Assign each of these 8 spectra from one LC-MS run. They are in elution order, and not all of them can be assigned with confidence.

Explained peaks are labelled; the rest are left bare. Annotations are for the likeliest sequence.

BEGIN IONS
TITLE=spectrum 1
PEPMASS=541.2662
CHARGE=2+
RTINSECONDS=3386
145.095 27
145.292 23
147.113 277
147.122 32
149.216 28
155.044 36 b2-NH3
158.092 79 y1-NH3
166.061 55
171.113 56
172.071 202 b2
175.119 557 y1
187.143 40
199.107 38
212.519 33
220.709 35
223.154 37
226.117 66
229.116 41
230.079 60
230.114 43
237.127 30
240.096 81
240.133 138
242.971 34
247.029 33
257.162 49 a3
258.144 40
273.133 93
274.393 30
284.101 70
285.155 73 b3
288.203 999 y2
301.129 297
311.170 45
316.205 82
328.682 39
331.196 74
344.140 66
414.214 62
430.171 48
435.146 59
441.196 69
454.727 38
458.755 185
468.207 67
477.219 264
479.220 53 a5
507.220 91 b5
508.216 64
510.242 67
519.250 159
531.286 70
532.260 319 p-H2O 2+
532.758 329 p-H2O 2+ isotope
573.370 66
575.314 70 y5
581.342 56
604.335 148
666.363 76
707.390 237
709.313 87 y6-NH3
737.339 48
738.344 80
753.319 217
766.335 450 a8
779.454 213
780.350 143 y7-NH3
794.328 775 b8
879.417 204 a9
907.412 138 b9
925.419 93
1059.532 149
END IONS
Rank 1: GNIAEGTELR plus a sodium ion in place of a proton (+21.982 Da), site not determined
Est. probability: 90%
Neutral mass: 1080.518 Da

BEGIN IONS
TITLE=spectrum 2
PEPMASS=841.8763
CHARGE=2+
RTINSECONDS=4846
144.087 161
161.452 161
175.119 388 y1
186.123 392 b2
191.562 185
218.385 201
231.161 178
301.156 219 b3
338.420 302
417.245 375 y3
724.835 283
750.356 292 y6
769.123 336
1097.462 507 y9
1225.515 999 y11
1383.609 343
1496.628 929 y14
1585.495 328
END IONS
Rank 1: GKDGVGATMDSMDLER as its M+1 isotope
Est. probability: 90%
Mods: none
Monoisotopic mass: 1680.7447 Da
Bond coverage: 7 of 15
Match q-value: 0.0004
Neutral mass: 1681.738 Da (M+1 peak)

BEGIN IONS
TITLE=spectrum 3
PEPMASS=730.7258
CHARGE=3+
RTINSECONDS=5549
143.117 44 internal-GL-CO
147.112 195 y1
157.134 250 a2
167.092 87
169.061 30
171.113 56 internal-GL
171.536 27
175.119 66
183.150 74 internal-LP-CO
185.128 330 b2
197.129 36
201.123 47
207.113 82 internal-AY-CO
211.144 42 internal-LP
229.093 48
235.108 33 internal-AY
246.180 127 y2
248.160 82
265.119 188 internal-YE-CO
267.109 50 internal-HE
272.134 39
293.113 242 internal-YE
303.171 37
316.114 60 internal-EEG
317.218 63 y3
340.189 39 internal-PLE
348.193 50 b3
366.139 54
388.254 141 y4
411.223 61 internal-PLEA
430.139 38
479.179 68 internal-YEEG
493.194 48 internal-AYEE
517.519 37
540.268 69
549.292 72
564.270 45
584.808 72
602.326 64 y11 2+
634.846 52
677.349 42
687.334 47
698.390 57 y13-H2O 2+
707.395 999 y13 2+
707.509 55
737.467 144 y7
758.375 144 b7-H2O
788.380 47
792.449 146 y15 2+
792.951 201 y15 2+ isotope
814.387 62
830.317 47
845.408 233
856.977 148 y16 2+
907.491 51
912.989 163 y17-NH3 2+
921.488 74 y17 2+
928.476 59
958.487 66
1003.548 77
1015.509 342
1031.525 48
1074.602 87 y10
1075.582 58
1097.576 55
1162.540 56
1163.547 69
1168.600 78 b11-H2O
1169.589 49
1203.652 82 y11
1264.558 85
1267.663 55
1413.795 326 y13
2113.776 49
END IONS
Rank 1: IAYEEGLPLEAHEHIVAAVK as its M+1 isotope
Est. probability: 99%
Mods: none
Monoisotopic mass: 2188.1528 Da
Bond coverage: 12 of 19
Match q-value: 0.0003
Neutral mass: 2189.156 Da (M+1 peak)

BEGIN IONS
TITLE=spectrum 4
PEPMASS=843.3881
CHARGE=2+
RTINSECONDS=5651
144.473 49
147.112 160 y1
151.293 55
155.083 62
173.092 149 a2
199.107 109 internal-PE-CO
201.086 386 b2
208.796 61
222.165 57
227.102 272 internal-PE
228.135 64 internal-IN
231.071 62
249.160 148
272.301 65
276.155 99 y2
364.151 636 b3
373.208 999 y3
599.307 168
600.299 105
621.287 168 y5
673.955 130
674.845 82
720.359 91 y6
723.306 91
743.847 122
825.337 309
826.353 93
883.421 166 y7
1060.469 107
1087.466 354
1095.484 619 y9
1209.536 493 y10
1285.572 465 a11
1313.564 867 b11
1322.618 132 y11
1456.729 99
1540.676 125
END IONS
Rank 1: AEYINPDYVPEPEK plus a sodium ion in place of a proton (+21.982 Da), site not determined
Est. probability: 90%
Neutral mass: 1684.762 Da

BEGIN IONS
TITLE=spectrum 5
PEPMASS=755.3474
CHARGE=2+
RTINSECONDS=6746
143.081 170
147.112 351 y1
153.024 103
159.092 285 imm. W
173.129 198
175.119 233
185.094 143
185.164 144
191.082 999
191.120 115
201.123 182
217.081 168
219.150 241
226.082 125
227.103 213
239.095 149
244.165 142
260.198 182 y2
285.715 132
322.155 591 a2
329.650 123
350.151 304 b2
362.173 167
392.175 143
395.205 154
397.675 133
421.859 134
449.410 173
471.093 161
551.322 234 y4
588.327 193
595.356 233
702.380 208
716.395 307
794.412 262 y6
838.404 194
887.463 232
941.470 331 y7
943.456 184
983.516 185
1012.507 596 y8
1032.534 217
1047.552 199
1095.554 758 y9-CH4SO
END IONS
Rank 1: YWM[+15.9949]AFNEYQLK as its M+1 isotope
Est. probability: 99%
Mods: oxidation on M3
Monoisotopic mass: 1507.6806 Da
Bond coverage: 7 of 10
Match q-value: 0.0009
Neutral mass: 1508.680 Da (M+1 peak)

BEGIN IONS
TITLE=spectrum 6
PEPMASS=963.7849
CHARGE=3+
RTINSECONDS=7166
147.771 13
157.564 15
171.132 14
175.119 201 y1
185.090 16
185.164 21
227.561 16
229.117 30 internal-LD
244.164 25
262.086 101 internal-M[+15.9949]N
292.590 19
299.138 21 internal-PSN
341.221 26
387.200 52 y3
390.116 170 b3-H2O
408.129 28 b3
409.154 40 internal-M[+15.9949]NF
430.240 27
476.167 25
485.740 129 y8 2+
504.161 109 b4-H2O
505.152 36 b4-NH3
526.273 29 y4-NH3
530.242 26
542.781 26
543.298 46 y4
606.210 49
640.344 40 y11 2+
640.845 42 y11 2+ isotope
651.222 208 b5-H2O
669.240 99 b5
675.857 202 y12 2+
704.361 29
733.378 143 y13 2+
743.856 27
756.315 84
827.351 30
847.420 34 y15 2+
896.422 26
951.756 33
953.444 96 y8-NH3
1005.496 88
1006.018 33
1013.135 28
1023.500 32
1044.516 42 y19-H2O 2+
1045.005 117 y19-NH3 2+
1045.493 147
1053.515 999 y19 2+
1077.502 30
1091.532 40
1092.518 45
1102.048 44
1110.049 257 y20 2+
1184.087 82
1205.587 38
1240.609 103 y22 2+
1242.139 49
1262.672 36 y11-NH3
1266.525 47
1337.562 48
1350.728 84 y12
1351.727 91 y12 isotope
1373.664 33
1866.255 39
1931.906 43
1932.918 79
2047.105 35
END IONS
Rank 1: EMM[+15.9949]NFLPSNNLDDAPVLPTNDRPDR as its M+2 isotope
Est. probability: 55%
Alternatives: EM[+15.9949]MNFLPSNNLDDAPVLPTNDRPDR as its M+2 isotope [30%]
Neutral mass: 2888.333 Da (M+2 peak)

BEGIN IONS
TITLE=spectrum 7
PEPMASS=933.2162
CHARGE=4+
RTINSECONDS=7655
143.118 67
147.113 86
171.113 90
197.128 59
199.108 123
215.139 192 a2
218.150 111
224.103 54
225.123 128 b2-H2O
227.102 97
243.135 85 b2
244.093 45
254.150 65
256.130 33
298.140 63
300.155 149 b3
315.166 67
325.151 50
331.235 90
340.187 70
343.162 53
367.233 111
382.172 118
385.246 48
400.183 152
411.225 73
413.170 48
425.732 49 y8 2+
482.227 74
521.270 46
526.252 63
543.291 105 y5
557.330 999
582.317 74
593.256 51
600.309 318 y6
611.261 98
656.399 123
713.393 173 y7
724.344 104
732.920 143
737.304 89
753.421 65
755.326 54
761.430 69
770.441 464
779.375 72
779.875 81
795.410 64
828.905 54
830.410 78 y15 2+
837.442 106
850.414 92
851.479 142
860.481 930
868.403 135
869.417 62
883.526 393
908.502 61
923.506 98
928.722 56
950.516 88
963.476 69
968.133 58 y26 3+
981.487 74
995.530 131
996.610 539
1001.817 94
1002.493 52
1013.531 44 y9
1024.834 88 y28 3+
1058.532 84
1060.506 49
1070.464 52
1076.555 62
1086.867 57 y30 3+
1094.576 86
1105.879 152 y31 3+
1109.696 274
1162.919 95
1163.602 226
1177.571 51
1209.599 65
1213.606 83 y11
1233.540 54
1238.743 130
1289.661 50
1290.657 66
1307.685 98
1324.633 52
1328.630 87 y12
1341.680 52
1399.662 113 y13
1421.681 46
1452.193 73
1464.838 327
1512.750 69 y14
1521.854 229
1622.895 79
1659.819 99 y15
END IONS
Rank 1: ELGIGSVAVFSDADRDSLHVFLADEAYHIGPSPSR as its M+2 isotope
Est. probability: 90%
Mods: none
Monoisotopic mass: 3726.8278 Da
Bond coverage: 16 of 34
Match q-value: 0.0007
Neutral mass: 3728.836 Da (M+2 peak)

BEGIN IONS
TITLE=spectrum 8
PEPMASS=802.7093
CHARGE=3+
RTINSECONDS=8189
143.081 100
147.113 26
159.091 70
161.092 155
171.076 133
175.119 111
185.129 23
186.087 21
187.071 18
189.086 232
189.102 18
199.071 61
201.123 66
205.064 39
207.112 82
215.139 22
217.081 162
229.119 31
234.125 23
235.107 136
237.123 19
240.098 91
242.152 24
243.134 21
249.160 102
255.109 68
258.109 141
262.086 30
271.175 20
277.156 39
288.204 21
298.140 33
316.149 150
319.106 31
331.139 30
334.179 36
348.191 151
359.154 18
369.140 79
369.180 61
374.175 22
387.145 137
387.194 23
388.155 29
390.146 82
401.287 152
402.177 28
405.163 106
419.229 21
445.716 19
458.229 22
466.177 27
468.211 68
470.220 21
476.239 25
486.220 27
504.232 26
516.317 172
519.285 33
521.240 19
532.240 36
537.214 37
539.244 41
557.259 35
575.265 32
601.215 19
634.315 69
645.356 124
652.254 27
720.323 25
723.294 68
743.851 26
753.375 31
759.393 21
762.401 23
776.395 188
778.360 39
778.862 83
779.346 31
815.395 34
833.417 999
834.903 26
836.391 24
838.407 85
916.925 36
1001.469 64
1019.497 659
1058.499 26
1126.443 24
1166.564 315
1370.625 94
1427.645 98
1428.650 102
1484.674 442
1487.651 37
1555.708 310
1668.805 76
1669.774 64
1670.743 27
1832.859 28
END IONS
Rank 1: no peptide assigned
Neutral mass: 2405.106 Da

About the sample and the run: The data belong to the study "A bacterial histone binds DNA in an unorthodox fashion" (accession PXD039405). Conditions of this sample: organism: Bdellovibrio bacteriovorus; material: cells; extract: whole cell extract; method: Q Exactive, HCD, 120 min gradient. Protease: trypsin. These are HCD spectra.